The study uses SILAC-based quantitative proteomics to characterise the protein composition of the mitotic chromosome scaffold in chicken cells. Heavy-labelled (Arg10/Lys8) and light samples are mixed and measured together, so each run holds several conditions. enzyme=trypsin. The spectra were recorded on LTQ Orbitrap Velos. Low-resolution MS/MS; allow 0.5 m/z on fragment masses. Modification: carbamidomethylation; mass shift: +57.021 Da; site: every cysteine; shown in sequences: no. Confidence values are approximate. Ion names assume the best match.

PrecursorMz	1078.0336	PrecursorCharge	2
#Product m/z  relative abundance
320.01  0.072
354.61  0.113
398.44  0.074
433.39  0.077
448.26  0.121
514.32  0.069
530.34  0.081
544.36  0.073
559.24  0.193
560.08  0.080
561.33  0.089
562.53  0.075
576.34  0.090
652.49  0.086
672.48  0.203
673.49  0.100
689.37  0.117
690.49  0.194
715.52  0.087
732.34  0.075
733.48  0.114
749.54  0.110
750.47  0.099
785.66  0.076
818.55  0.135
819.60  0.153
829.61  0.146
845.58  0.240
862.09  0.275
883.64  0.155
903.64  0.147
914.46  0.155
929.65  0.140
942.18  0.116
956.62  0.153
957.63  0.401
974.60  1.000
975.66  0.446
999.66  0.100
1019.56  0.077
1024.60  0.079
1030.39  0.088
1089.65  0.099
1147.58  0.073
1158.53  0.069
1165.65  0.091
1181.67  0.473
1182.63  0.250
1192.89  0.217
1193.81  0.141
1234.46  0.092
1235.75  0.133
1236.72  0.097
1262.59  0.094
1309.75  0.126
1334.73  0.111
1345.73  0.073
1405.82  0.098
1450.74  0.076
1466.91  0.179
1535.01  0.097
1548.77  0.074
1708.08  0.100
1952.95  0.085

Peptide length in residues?
Length: 17 residues.

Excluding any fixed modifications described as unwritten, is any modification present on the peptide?
No modification to report.

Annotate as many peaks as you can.
ion	m/z
y3 +CIR	448.26
y4 +Q	576.34
y5 +R	732.34
y6 +L	845.58
y7 +E	974.60
y8 +D	1089.65
y11^2 +NVY	733.48
y13^2 +KE	862.09
b4	433.39
b5 +K	561.33
b6 +E	690.49
b8 +NV	903.64
b10 +YD	1181.67
b14	1708.08
y5-NH3	715.52
y7-H2O	956.62
y7-NH3	957.63
y9-NH3	1235.75
y10-NH3	1334.73
b5-NH3	544.36
b6-H2O	672.48
b12-H2O	1405.82
y7 13C	975.66
b10 13C	1182.63
y9-NH3 13C	1236.72

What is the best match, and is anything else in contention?
- LGFDKENVYDELRQCIR: 0.99

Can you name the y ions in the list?
y3, y4, y5, y6, y7, y8, y11 and y13.